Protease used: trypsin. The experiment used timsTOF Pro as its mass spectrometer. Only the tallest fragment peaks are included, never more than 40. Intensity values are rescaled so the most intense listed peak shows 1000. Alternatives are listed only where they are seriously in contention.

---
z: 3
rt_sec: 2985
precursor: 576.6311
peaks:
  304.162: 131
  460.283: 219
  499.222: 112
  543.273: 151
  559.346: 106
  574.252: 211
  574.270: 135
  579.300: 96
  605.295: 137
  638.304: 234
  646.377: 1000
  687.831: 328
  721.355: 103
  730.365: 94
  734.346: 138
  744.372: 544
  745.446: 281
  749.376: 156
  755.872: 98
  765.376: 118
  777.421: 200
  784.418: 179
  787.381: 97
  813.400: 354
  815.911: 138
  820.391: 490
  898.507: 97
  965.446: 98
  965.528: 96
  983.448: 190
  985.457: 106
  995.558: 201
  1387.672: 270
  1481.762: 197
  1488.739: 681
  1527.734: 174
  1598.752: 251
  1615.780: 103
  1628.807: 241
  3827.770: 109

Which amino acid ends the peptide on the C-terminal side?
The residue is lysine (K).

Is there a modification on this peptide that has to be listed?
The answer is no.

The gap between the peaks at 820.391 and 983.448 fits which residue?
The step is 163.057; tyrosine (Y) has residue mass 163.063 and matches it.

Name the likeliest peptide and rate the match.
1) VFDKDGTGYVSVAELK (prob. 99%)

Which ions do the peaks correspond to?
y6+ (646.38); b8+ (820.39); y7+ (745.45); y15+ (1628.81); y4+ (460.28); y14+ (1481.76); b9+ (983.45); b5+ (605.30); y5+ (559.35); b9-H2O+ (965.45); y9+ (965.53)